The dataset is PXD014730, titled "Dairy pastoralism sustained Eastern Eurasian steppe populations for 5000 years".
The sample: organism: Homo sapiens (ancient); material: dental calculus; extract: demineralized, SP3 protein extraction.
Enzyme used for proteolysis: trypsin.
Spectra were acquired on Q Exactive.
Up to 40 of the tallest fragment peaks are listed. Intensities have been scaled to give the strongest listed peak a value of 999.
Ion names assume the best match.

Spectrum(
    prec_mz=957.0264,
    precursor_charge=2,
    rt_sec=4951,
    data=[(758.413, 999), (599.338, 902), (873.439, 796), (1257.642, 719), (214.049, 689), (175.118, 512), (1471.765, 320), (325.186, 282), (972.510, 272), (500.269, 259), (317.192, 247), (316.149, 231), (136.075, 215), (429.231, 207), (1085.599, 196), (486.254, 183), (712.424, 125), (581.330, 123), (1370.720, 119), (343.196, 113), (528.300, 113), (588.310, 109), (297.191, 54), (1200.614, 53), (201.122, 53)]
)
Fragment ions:
m/z 175.118: y1
m/z 201.122: int(VT)
m/z 317.192: y3
m/z 325.186: b4-H2O
m/z 343.196: b4
m/z 588.310: y6
m/z 758.413: y8
m/z 873.439: y9
m/z 972.510: y10
m/z 1085.599: y11
m/z 1200.614: y12
m/z 1257.642: y13
m/z 1370.720: y14
m/z 1471.765: y15
Top candidate: AGTIVTLGDLVDAVGVDAAR
Confidence: high, 99%
Modified residues: none | Chemical formula: C82H141N23O29 | Calculated monoisotopic mass: 1912.0266 Da | Share of listed intensity explained: 61% | Stretches of unproven order: A1-I4, A13-V14, G15-D17